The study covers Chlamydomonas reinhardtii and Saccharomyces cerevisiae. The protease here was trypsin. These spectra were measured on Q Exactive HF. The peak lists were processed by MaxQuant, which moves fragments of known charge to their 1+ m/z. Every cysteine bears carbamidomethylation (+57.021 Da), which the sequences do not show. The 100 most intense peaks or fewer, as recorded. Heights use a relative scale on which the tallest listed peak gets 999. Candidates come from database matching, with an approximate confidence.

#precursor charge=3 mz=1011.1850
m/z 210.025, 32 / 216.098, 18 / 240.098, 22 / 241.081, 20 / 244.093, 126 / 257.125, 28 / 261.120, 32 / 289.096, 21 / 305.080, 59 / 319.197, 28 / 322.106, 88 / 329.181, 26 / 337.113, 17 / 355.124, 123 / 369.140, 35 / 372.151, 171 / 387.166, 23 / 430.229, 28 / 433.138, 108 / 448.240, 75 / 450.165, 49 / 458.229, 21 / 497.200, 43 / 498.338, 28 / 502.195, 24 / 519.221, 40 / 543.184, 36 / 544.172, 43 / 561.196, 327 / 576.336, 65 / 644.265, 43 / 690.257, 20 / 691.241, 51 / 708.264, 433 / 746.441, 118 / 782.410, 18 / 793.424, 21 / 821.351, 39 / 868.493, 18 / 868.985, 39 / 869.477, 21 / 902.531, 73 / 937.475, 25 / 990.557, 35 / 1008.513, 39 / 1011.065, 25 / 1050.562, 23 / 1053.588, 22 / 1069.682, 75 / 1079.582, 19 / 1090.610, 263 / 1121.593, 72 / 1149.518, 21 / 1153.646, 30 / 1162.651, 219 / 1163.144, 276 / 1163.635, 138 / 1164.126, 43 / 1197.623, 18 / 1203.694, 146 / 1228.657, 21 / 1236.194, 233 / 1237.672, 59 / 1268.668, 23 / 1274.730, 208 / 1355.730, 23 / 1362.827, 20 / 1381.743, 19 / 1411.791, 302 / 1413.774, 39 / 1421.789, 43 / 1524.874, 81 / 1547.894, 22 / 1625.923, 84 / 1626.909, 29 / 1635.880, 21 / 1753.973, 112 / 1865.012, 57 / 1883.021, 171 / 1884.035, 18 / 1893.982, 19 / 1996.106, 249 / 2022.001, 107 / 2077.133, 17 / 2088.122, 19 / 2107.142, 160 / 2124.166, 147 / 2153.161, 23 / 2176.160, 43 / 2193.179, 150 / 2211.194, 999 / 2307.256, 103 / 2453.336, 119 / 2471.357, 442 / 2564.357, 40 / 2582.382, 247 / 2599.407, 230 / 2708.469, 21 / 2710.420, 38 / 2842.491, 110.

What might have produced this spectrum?
(ac)-M(ox)DQQFLSQLEQTLHAITSGVGLKEATK
P(correct): 0.99
Not ruled out: none close

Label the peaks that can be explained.
319.197 (y3+), 448.240 (y4+), 576.336 (y5+), 746.441 (y7+), 902.531 (y9+), 1090.610 (y11+), 1203.694 (y12+), 1274.730 (y13+), 1411.791 (y14+), 1524.874 (y15+), 1625.923 (y16+), 1753.973 (y17+), 1883.021 (y18+), 1996.106 (y19+), 2124.166 (y20+), 2211.194 (y21+), 1162.651 (y22++), 2471.357 (y23+), 2599.407 (y24+), 2842.491 (y26+), 305.080 (b2+), 433.138 (b3+), 561.196 (b4+), 708.264 (b5+), 821.351 (b6+), 1149.518 (b9+), 430.229 (y4-H2O+), 868.493 (y17-H2O++), 868.985 (y17-NH3++), 1865.012 (y18-H2O+), 2107.142 (y20-NH3+), 1053.588 (y20-H2O++), 2193.179 (y21-H2O+), 2307.256 (y22-NH3+), 1153.646 (y22-H2O++), 2453.336 (y23-H2O+), 2582.382 (y24-NH3+), 2710.420 (y25-NH3+), 1355.730 (y25-NH3++), 241.081 (b2-CH4SO+), 369.140 (b3-CH4SO+), 497.200 (b4-CH4SO+), 543.184 (b4-H2O+), 544.172 (b4-NH3+), 644.265 (b5-CH4SO+), 690.257 (b5-H2O+), 691.241 (b5-NH3+), 216.098 (int. SQ), 244.093 (int. DQ), 257.125 (int. QQ), 329.181 (int. LSQ), 372.151 (int. DQQ), 519.221 (int. DQQF), 1163.144 (y22++ M+1), 1163.635 (y22++ M+2), 1884.035 (y18+ M+1)

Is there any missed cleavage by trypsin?
Cleavage did not occur after K23; the total is 1.

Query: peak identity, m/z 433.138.
The peak at m/z 433.138 belongs to b3+, i.e. the first 3 residues (MDQ), charge 1+.

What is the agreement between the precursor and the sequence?
The calculated m/z comes out at 1011.1850, for an error of 0.0 ppm.